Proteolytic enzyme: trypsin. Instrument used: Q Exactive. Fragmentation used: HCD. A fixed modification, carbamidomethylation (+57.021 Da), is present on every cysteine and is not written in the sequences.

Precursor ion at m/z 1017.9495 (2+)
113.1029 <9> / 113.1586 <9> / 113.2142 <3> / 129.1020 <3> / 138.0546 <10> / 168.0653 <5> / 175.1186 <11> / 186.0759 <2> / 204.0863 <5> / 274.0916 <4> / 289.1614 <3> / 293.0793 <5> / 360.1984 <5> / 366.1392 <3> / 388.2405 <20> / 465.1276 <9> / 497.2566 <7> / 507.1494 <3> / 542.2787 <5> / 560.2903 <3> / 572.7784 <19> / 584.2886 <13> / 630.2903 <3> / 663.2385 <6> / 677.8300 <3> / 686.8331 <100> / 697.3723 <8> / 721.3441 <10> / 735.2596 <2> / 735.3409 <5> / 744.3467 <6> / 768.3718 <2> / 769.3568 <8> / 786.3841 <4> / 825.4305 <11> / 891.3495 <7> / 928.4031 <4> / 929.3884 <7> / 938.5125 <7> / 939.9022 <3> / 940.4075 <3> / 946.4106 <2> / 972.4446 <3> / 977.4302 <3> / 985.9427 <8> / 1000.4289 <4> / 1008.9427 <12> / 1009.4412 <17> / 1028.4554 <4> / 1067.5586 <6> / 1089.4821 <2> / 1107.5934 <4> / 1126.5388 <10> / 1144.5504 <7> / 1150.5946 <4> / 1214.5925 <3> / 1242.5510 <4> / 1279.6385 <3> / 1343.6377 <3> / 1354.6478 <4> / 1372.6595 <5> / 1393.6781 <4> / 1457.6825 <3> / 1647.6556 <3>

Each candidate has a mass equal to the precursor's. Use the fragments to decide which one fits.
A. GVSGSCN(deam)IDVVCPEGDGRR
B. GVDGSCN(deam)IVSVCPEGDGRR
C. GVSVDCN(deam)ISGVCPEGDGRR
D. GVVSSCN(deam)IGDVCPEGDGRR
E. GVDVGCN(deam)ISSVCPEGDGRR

A fits best. How many b and y ions match? 16 for A, 8 for B, 8 for C, 8 for D and 8 for E.

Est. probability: 99%
Annotation:
- 686.8331: y12^2
- 388.2405: y3
- 572.7784: y10^2
- 1009.4412: precursor-NH3^2
- 1008.9427: precursor-H2O^2
- 175.1186: y1
- 1126.5388: y10-H2O
- 769.3568: y7-NH3
- 891.3495: b9
- 1144.5504: y10
- 929.3884: y8-NH3
- 663.2385: b7
- 744.3467: y13^2
- 1372.6595: y12
- 735.3409: y13-H2O^2
- 542.2787: y5-H2O
- 1242.5510: y11-NH3
- 786.3841: y7
- 1354.6478: y12-H2O
- 1028.4554: y9-NH3
- 928.4031: y8-H2O
- 940.4075: y17^2 M+1
- 1647.6556: b16
- 630.2903: y11^2
- 560.2903: y5
- 677.8300: y12-H2O^2
- 939.9022: y17^2
- 129.1020: a2
- 768.3718: y7-H2O
- 1089.4821: b11
- 946.4106: y8